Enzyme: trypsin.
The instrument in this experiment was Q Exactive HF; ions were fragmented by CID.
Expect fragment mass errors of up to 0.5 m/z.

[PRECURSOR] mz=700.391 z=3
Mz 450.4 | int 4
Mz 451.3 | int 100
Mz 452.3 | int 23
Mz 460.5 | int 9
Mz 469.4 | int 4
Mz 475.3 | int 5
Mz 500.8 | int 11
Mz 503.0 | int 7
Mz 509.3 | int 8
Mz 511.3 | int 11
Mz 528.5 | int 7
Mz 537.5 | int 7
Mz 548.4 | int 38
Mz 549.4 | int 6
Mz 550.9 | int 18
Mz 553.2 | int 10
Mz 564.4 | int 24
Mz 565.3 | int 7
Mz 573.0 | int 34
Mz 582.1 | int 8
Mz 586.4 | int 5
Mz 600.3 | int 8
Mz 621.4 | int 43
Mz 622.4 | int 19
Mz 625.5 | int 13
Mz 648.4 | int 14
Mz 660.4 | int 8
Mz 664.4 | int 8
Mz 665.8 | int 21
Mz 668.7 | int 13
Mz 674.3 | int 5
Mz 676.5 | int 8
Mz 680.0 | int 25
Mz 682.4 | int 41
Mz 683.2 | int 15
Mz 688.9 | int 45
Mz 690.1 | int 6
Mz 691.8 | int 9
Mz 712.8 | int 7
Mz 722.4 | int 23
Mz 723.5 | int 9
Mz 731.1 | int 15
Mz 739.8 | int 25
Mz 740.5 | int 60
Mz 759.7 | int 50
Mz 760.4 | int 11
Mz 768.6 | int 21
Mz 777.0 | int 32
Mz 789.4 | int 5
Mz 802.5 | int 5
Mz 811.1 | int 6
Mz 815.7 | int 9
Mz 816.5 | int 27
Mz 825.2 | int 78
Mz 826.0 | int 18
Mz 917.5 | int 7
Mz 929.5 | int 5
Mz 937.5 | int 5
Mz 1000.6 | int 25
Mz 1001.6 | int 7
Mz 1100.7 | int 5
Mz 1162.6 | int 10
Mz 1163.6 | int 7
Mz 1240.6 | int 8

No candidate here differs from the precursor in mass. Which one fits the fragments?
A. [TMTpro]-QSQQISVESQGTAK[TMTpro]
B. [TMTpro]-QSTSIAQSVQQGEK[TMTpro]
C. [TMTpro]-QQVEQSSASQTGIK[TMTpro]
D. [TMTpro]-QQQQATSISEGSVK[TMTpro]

Option C. Counting the matched b and y ions gives 3 for A, 3 for B, 11 for C and 2 for D.

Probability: 0.99
Peak annotations: y1 at 451.3, y1 13C at 452.3, y6^2 at 469.4, y8^2 at 548.4, y2 at 564.4, y2 13C at 565.3, b8-H2O^2 at 573.0, b8^2 at 582.1, y3 at 621.4, y3 13C at 622.4, b9^2 at 625.5, b3 at 660.4, y4 at 722.4, y4 13C at 723.5, b11-H2O^2 at 731.1, b11^2 at 739.8, b12-H2O^2 at 759.7, b12^2 at 768.6, b4 at 789.4, b13^2 at 825.2, b5 at 917.5, y6 at 937.5, b8 at 1162.6, b8 13C at 1163.6